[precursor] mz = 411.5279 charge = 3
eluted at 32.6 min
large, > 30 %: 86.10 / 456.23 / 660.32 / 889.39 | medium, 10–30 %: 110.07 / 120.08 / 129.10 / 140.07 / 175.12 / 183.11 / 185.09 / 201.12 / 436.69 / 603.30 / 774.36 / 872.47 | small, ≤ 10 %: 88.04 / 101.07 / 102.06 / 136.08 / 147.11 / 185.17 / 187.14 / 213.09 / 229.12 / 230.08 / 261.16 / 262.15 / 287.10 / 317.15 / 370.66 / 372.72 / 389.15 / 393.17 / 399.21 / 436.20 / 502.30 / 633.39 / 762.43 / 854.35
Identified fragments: 175.12: y1+, 262.15: y2+, 399.21: y3+, 456.23: y4+, 603.30: y5+, 660.32: y6+, 774.36: y7+, 889.39: y8+, 436.20: y8-H2O++, 436.69: y8-NH3++, 213.09: b2-H2O+, 102.06: a1+, 201.12: internal ID-CO, 229.12: internal ID, 230.08: internal DN, 287.10: internal DNG, 86.10: imm. L/I, 88.04: imm. D, 110.07: imm. H, 120.08: imm. F
Proposed sequence: ETIDNGFGHSR (confidence 0.99)
Mods: none
Chemical formula: C51H77N17O19
Mass error: +3.0 ppm
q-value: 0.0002
Neutral mass: 1231.562 Da

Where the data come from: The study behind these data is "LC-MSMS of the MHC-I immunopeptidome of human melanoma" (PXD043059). The material is from Homo sapiens. Conditions of this sample: extract: MHC class I immunoprecipitated peptides. No protease step here; the peptides were measured undigested. Measured on orbitrap.